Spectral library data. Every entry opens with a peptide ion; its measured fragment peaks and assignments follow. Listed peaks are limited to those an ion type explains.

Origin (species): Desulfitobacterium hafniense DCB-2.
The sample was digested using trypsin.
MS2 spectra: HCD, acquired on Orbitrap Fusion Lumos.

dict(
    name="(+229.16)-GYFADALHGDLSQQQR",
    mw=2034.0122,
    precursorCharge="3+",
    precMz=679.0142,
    data=[(101.071, 1, "Imm-Q"), (110.072, 59, "Imm-H"), (120.081, 4, "Imm-F"), (136.076, 3, "Imm-Y"), (158.093, 3, "y1-NH3"), (167.094, 3, "internal HG-CO"), (175.120, 10, "y1"), (187.072, 2, "internal AD"), (195.089, 8, "internal HG"), (201.125, 1, "internal LS"), (216.099, 2, "internal SQ"), (223.157, 2, "internal LH-CO"), (230.172, 6, "cleaved tag"), (251.152, 3, "internal LH"), (257.126, 2, "internal QQ"), (259.198, 1, "a1"), (286.141, 1, "internal GDL"), (286.153, 3, "y2-NH3"), (287.193, 6, "b1"), (303.179, 3, "y2"), (310.116, 9, "internal HGD"), (322.189, 1, "internal ALH"), (334.142, 2, "internal FAD"), (344.159, 1, "internal SQQ"), (373.174, 1, "internal GDLS"), (414.212, 3, "y3-NH3"), (422.263, 6, "a2"), (423.201, 3, "internal LHGD"), (431.239, 3, "y3"), (450.258, 15, "b2"), (525.761, 2, "y9-H2O(2+)"), (534.766, 13, "y9(2+)"), (542.271, 1, "y4-NH3"), (552.791, 2, "b8(2+)"), (559.298, 4, "y4"), (569.332, 5, "a3"), (581.302, 1, "b9(2+)"), (597.328, 19, "b3"), (629.299, 1, "y5-NH3"), (638.816, 7, "b10(2+)"), (640.370, 2, "a4"), (646.330, 12, "y5"), (668.365, 11, "b4"), (695.358, 1, "b11(2+)"), (729.870, 1, "b12-H2O(2+)"), (730.370, 1, "b12-H2O(2+) 13C"), (741.404, 2, "y6-H2O"), (742.391, 1, "y6-NH3"), (759.415, 30, "y6"), (783.392, 100, "b5"), (826.435, 7, "a6"), (854.430, 53, "b6"), (857.418, 2, "y7-NH3"), (874.443, 12, "y7"), (913.453, 3, "y8-H2O"), (914.443, 4, "y8-NH3"), (931.464, 61, "y8"), (939.520, 7, "a7"), (967.515, 22, "b7"), (1051.502, 2, "y9-NH3"), (1068.524, 18, "y9"), (1181.609, 2, "y10")]
)
Assignment confidence: 99%